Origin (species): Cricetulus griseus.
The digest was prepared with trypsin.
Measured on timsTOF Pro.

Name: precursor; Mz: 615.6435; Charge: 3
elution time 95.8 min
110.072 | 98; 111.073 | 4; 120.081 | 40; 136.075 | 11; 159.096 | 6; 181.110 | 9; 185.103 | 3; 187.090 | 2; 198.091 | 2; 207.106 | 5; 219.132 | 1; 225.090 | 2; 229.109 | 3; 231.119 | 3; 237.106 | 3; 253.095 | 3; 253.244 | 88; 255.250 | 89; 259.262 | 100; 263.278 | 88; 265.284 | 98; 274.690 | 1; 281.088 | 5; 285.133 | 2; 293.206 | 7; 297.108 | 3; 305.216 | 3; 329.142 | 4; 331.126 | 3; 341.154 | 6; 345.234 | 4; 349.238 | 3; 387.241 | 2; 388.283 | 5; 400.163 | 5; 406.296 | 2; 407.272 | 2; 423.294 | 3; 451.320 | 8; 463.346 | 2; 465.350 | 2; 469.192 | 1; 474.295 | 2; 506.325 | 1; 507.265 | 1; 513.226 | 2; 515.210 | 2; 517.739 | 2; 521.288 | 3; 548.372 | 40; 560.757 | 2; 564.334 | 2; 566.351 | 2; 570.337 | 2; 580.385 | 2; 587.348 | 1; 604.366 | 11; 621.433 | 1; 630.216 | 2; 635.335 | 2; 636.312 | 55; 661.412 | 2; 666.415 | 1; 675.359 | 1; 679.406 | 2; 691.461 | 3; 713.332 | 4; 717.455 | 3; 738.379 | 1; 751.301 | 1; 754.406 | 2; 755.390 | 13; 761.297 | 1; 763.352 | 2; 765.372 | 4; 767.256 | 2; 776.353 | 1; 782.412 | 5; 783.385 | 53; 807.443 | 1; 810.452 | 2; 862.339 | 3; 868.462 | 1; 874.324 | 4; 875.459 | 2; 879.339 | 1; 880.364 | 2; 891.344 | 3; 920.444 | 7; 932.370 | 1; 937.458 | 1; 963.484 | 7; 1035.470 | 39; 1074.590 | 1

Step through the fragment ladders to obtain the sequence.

The precursor has m/z 615.6435 and charge 3+, which gives a neutral mass of 1843.909 Da.

y series, read from the C-terminus, starting from water plus a proton (19.018):
y1 451.320: +432.302 = K(+304.21)
y2 548.372: +97.052 = P
y3 679.406: +131.034 = M
y4 810.452: +131.046 = M
Spacing between the final y ion and MH+: 1034.46 = an unread stretch

b series, N-terminal end first, starting from the mass of a proton (1.007):
b2 521.288: +520.281 = a gap that may be D + T, or E + S, after taking off the terminal +304.21 (this step gives no order)
b3 636.312: +115.024 = D
b4 783.385: +147.073 = F
b5 920.444: +137.059 = H
b6 1035.470: +115.026 = D

From these steps alone: (520.281 Da)DFHDMMPK[TMTpro].

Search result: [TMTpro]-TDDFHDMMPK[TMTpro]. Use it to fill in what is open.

The gap of 520.281 is [TMTpro]-TD, calculated 520.282.
Calculated mass 1843.909 Da; observed 1843.909 Da.

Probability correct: 99%
Annotation:
| m/z | ion |
|---|---|
| 451.32 | y1 |
| 548.37 | y2 |
| 274.69 | y2^2 |
| 679.41 | y3 |
| 810.45 | y4 |
| 521.29 | b2 |
| 636.31 | b3 |
| 783.39 | b4 |
| 920.44 | b5 |
| 1035.47 | b6 |
| 765.37 | b4-18 |
| 755.39 | a4 |
| 400.16 | DFH internal |
| 110.07 | H immonium |
| 120.08 | F immonium |
| 305.22 | whole tag |